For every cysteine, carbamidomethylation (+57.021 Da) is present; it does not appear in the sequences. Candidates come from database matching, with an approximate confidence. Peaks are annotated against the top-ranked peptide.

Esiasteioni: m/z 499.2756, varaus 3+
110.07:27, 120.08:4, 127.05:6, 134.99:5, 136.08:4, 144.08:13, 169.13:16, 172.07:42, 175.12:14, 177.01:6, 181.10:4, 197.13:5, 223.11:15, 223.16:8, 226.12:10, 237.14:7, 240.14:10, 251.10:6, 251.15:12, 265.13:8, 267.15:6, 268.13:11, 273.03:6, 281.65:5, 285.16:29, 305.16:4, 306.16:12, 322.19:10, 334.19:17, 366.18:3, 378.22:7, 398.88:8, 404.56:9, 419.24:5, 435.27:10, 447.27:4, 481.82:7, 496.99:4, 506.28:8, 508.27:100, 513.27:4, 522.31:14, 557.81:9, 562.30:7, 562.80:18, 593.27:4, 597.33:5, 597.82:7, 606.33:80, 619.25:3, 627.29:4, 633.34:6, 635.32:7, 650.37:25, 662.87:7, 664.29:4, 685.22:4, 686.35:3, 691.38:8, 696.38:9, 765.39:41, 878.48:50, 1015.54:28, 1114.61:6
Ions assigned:
immonium H: 110.07
immonium F: 120.08
a2: 144.08
internal-PV-CO: 169.13
b2: 172.07
y1: 175.12
internal-PV: 197.13
internal-HL-CO: 223.16
internal-VH: 237.14
internal-HL: 251.15
b3-H2O: 267.15
b3-NH3: 268.13
b3: 285.16
y2-NH3: 305.16
y2: 322.19
internal-PVH: 334.19
internal-HLD: 366.18
y10^3+: 404.56
y3: 435.27
internal-LPVH: 447.27
y8^2+: 508.27
y4: 522.31
y9^2+: 557.81
internal-PVHLD: 562.30
y10-H2O^2+: 597.33
y10-NH3^2+: 597.82
y10^2+: 606.33
y5-NH3: 633.34
y5: 650.37
y11^2+: 662.87
y12^2+: 691.38
y6: 765.39
y7: 878.48
y8: 1015.54
y9: 1114.61
Call: NGLPVHLDQSIFR (very high, 99%)
Bond coverage: 12 of 12
Precursor neutral mass: 1494.805 Da
Order taken from the database: none

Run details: Organism of origin: Homo sapiens. Dissociation method: HCD.